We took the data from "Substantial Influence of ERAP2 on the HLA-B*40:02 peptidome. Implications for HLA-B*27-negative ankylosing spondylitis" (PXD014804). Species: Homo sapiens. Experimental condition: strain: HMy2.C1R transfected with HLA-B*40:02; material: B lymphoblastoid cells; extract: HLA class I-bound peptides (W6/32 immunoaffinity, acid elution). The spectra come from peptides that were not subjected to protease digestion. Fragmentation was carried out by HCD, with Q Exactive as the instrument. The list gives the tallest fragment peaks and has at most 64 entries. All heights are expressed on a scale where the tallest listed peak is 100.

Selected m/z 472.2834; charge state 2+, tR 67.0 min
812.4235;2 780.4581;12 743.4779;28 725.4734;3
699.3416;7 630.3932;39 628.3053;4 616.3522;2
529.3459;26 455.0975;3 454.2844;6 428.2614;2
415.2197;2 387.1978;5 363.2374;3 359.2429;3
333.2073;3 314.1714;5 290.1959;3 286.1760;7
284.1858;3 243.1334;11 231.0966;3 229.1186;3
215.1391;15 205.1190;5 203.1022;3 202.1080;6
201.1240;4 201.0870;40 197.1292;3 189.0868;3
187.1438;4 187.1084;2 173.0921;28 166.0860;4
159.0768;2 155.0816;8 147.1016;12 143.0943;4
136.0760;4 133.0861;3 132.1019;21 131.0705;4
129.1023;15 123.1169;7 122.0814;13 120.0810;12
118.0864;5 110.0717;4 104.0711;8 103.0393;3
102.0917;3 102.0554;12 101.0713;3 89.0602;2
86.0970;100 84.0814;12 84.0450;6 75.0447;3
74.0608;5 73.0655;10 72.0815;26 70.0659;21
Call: AELTGLRLA (99%)
Modified residues: none; Chemical formula: C41H74N12O13; Calculated mass: 942.5498 Da; Error: +2.6 ppm; Explained intensity: 54%; Cleavages seen: 4 of 8; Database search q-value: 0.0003; Protein: Serine/threonine-protein phosphatase PGAM5, mitochondrial (PGAM5, Q96HS1); Residues: 128-136; Species: Homo sapiens; Neutral mass: 942.552 Da; Order not shown by the fragments: A1-E2, G5-L6, R7-A9
Peak identities:
imm(L/I): 86.0970
b_2+: 201.0870
y_6+: 630.3932
a_2+: 173.0921
y_7+: 743.4779
y_5+: 529.3459
internal LT: 215.1391
imm(E): 102.0554
internal EL: 243.1334
a_3+: 286.1760
imm(E-H2O): 84.0450
imm(T): 74.0608
b_3+: 314.1714
internal LT-CO: 187.1438
internal LT-H2O: 197.1292
y_7-H2O++: 363.2374
y_7-H2O+: 725.4734
y_3+: 359.2429
internal TG: 159.0768
internal TGLR: 428.2614
b_4+: 415.2197